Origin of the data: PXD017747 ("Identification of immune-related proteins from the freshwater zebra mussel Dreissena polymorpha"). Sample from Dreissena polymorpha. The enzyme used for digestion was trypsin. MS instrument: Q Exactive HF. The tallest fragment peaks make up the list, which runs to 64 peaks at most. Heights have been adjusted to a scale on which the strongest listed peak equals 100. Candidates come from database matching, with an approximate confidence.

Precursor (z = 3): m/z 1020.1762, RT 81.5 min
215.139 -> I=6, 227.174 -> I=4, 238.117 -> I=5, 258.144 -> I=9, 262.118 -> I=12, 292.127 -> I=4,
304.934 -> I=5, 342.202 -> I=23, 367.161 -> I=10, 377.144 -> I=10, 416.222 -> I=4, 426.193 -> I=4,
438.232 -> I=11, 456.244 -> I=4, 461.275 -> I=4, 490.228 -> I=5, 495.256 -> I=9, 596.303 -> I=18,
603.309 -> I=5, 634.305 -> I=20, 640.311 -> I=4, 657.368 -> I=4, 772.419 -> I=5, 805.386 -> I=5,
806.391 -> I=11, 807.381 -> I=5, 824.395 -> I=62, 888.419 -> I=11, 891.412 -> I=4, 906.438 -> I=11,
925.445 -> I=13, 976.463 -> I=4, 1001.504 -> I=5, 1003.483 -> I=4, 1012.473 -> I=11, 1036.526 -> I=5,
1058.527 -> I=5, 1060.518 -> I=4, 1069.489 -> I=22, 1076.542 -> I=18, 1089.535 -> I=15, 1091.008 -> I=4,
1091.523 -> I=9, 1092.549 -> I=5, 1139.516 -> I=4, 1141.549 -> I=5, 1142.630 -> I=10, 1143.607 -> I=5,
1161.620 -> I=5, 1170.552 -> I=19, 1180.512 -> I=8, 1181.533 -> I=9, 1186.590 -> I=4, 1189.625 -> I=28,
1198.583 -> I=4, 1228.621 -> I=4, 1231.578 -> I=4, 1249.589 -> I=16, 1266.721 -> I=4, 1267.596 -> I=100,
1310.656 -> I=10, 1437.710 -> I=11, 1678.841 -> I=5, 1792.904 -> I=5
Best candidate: ILDFNPGPDKYFTLGLPTGSTPMGTYQK (0.90)
Elemental formula: C141H212N32O42S; Calculated monoisotopic mass: 3057.5158 Da; Share of listed intensity explained: 64%; From protein: Glucosamine-6-phosphate isomerase (DPMN_115620, A0A9D4QTI7); Protein positions: 24-51; Protein's organism: Dreissena polymorpha; Neutral mass: 3057.507 Da
Ions assigned:
215.139: int(TL)
227.174: b2
258.144: y2-NH3
262.118: int(FN)
292.127: int(YQ)
342.202: b3
367.161: int(PGPD)
377.144: int(DFN)
438.232: y3
490.228: int(LDFN)
495.256: int(PGPDK)
596.303: y5
603.309: b5
634.305: y12(2+)
806.391: y7-H2O
807.381: y7-NH3
824.395: y7
925.445: y8
1012.473: y9
1036.526: y19-H2O(2+)
1058.527: b20-H2O(2+)
1069.489: y10
1170.552: y11
1228.621: y23(2+)
1249.589: y12-H2O
1267.596: y12
1437.710: y14
1678.841: b15